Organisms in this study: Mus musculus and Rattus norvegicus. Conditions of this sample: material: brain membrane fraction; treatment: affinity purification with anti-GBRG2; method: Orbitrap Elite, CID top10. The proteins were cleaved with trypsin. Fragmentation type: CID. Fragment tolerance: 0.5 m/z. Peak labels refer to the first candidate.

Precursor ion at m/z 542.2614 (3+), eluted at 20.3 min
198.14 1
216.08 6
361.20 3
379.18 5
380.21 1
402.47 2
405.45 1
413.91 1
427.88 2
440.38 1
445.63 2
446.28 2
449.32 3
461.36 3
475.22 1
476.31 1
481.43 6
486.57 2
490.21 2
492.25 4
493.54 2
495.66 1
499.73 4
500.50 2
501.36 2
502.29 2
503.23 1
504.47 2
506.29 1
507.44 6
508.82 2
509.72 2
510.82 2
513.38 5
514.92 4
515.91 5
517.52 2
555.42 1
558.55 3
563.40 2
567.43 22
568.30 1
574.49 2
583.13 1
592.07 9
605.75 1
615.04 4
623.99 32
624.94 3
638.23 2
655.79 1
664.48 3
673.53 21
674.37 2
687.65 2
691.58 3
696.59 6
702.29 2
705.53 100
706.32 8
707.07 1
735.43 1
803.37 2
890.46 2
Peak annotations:
m/z 216.08: b2
m/z 361.20: b3-H2O
m/z 379.18: b3
m/z 380.21: b3 M+1
m/z 445.63: y7^2
m/z 481.43: y8^2
m/z 492.25: b4
m/z 563.40: b5
m/z 567.43: y10^2
m/z 623.99: y11^2
m/z 664.48: b6
m/z 705.53: y12^2
m/z 890.46: y7
Peptide: SKYLATASTM[+15.9949]DH[+57.0215]AR
Chance of being right: 65%
Other candidates: SKYLATASTM[+15.9949]D[+57.0215]HAR 10%; another sequence or form 25%
Measured neutral mass: 1623.762 Da